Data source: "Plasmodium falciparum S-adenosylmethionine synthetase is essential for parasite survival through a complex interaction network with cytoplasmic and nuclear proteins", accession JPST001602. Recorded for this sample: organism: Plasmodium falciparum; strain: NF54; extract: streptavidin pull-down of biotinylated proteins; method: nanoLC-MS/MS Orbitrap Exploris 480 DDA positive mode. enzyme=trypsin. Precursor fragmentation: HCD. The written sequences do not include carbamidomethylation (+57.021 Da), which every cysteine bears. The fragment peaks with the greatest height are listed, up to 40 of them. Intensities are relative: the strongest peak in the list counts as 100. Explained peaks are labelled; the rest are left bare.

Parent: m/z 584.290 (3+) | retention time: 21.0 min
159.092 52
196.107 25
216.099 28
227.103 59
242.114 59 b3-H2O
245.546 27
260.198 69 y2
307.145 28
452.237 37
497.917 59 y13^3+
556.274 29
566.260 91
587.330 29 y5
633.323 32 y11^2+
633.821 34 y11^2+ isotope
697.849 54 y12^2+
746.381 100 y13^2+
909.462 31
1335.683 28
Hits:
1. GTTPESNFDSKTPEIK (probable, 90%)
Elemental formula: C75H119N19O29
Calculated monoisotopic mass: 1749.8421 Da
Matched intensity: 50%
Backbone bonds with an ion: 5 of 15
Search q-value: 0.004
Order taken from the database: G1-T3, S6-K11, T12-E14, I15-K16